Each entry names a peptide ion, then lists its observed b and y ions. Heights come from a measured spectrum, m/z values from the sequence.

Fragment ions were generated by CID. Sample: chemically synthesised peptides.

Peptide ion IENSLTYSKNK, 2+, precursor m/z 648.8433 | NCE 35
243.134 = 39 b2+; 261.156 = 8 y2+; 320.177 = 5 y5++; 370.701 = 1 y6++; 389.251 = 1 y3+; 427.243 = 1 y7++; 444.209 = 3 b4+; 470.759 = 2 y8++;
476.283 = 1 y4+; 518.769 = 45 b9++; 527.780 = 64 y9++; 557.293 = 2 b5+; 575.791 = 7 b10++; 592.301 = 26 y10++; 639.346 = 100 y5+; 658.341 = 1 b6+;
740.394 = 1 y6+; 821.404 = 1 b7+; 853.478 = 5 y7+; 908.436 = 1 b8+; 940.510 = 1 y8+; 1036.531 = 18 b9+; 1054.553 = 91 y9+; 1150.574 = 10 b10+;
1183.595 = 4 y10+

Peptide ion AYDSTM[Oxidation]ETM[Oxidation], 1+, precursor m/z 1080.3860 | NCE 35
350.135 = 1 b3+; 396.144 = 1 y3+; 437.167 = 2 b4+; 538.214 = 4 b5+; 543.179 = 32 y4+; 644.227 = 17 y5+; 685.250 = 18 b6+; 731.259 = 25 y6+;
814.292 = 60 b7+; 846.286 = 37 y7+; 915.340 = 100 b8+; 1009.349 = 4 y8+

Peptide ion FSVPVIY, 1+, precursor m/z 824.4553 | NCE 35
295.165 = 9 y2+; 431.229 = 1 b4+; 491.286 = 100 y4+; 530.297 = 7 b5+; 590.355 = 8 y5+; 643.381 = 29 b6+

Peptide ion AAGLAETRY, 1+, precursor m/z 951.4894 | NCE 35
313.187 = 4 b4+; 338.182 = 4 y2+; 384.224 = 5 b5+; 439.230 = 100 y3+; 513.267 = 9 b6+; 568.273 = 6 y4+; 614.314 = 8 b7+; 639.310 = 9 y5+;
752.394 = 15 y6+; 770.416 = 98 b8+; 809.415 = 28 y7+; 880.452 = 5 y8+

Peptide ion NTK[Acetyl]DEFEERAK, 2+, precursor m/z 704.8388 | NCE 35
216.098 = 3 b2+; 218.150 = 3 y2+; 374.251 = 25 y3+; 386.203 = 18 b3+; 454.727 = 2 y7++; 501.230 = 25 b4+; 503.294 = 49 y4+; 512.241 = 2 y8++;
596.267 = 7 b9++; 597.293 = 71 y9++; 630.273 = 18 b5+; 631.786 = 2 b10++; 632.336 = 41 y5+; 647.817 = 68 y10++; 777.341 = 5 b6+; 779.405 = 57 y6+;
906.384 = 10 b7+; 908.447 = 100 y7+; 1023.474 = 95 y8+; 1035.427 = 6 b8+; 1191.528 = 14 b9+; 1193.580 = 29 y9+; 1262.565 = 21 b10+